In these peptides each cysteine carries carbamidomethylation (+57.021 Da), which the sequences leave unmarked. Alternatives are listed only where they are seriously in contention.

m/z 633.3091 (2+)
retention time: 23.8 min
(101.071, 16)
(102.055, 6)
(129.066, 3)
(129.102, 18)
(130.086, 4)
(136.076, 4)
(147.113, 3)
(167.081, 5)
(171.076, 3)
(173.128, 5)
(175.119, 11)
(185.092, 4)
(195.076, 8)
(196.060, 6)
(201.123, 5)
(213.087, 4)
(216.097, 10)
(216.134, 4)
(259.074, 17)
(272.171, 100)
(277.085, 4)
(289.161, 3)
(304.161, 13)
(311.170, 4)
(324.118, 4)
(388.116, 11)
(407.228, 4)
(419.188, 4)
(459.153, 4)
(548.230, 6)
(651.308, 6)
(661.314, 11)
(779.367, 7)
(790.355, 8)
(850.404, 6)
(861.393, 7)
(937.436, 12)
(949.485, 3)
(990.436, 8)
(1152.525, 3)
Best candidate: ISQSAQTYDPR (near certain)
Mods: none | Molecular formula: C53H84N16O20 | Theoretical neutral mass: 1264.6048 Da | Precursor mass error: -0.9 ppm | Share of listed intensity explained: 54% | From protein: Ryanodine receptor 1 (RYR1, P21817) | Measured neutral mass: 1264.604 Da
Labelled peaks: [(175.119, "y1 +R"), (272.171, "y2 +P"), (651.308, "y5 +TYD"), (779.367, "y6 +Q"), (850.404, "y7 +A"), (937.436, "y8 +S"), (1152.525, "y10 +SQ"), (201.123, "b2 +IS"), (311.170, "b3-H2O"), (173.128, "a2"), (185.092, "internal DP-CO"), (213.087, "internal DP"), (216.097, "internal SQ"), (101.071, "Q immonium"), (136.076, "Y immonium")]

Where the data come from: Species of origin: Homo sapiens. Conditions of this sample: method: strong cation exchange fractionation; extract: strong cation exchange peptide fraction; fraction: SCX fraction 3. Peptides were generated by digestion with trypsin. Fragmentation was done with HCD.